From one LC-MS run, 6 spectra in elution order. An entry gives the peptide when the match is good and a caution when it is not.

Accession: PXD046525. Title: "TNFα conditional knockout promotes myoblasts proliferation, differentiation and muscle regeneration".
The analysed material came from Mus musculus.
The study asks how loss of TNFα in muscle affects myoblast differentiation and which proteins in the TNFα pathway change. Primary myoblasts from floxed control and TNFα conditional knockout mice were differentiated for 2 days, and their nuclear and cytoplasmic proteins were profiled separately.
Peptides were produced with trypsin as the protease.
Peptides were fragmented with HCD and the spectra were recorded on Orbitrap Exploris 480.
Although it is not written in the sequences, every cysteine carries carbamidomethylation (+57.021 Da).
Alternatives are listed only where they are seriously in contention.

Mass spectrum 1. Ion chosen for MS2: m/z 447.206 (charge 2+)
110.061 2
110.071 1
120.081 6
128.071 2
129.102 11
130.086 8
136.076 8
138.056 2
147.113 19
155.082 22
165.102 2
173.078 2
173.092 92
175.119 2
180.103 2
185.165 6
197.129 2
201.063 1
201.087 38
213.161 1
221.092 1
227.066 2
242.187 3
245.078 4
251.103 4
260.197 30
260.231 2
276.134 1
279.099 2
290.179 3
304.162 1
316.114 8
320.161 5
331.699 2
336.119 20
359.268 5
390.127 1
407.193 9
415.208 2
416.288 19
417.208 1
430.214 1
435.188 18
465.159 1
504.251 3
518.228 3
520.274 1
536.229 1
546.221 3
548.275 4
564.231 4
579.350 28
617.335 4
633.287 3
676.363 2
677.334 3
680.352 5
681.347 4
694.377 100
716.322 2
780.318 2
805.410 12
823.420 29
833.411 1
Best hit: no peptide assigned

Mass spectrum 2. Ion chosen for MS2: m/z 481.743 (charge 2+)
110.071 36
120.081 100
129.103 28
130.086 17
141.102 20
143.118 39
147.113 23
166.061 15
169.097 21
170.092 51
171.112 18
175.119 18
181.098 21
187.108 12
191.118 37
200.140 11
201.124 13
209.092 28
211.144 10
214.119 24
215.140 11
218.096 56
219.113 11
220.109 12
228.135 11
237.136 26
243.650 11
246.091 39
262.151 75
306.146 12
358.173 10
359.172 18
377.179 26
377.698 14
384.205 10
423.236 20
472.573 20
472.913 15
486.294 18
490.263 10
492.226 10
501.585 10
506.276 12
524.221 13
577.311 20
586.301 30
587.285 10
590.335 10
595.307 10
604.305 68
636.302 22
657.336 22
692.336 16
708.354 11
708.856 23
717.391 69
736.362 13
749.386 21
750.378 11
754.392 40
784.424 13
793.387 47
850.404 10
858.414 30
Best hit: unidentified

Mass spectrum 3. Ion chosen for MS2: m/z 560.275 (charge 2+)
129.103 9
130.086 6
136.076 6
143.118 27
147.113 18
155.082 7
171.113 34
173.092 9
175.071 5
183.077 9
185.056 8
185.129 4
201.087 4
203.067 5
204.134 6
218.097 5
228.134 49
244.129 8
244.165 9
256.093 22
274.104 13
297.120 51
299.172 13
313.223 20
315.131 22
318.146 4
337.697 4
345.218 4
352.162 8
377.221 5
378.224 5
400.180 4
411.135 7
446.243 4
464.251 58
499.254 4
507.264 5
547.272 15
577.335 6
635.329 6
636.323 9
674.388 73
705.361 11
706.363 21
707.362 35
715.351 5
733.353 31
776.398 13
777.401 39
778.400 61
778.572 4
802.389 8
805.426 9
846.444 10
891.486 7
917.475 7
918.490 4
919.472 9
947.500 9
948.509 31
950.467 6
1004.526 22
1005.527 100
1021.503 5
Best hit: unidentified
Seems to contain ions of: EANMPLPGYK (2+), giving y1 147.113, b2 201.087, b3 315.131, y4 464.251, y5 577.335, y6 674.388, y7 805.426, y8 919.472

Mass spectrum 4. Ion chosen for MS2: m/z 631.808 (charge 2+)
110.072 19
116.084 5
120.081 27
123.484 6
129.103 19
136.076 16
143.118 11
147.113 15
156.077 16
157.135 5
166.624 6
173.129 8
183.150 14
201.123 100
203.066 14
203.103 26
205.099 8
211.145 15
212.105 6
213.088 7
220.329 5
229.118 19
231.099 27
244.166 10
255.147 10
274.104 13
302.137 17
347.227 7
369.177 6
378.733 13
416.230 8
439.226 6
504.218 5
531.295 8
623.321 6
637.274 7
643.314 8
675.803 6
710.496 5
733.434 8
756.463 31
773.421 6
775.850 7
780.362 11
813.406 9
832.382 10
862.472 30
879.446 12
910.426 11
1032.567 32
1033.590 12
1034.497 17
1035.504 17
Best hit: no confident match

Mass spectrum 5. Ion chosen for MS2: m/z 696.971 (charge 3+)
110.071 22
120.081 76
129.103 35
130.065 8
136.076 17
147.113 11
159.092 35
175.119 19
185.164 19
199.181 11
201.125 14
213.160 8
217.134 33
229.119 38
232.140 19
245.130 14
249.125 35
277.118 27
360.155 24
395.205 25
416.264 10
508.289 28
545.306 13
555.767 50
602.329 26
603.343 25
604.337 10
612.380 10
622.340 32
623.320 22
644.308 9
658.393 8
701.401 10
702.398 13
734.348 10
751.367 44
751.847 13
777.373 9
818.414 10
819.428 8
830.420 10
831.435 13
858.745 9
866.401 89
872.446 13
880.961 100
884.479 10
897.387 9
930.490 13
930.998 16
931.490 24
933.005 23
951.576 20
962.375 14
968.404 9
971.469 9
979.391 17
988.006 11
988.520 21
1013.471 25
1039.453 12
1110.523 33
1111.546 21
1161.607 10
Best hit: none found

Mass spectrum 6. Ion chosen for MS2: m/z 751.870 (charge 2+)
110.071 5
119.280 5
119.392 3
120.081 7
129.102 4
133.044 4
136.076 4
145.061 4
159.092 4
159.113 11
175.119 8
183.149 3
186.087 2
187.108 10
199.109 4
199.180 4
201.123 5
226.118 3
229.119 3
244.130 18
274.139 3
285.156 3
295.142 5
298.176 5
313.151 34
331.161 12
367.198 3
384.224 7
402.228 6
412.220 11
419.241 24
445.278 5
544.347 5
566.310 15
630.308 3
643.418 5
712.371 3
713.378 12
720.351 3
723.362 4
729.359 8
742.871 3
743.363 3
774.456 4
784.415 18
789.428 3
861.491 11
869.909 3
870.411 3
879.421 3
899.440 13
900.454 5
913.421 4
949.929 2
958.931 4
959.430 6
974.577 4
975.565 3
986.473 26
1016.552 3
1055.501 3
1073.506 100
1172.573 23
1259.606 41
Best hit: no confident match
Seems to contain ions of: IQHSITAQDHQPTPDSCIISMVVGQLK (4+), giving y4 445.278, y5 544.347, y6 643.418, y7 774.456, y8 861.491, y9 974.577, b11 1259.606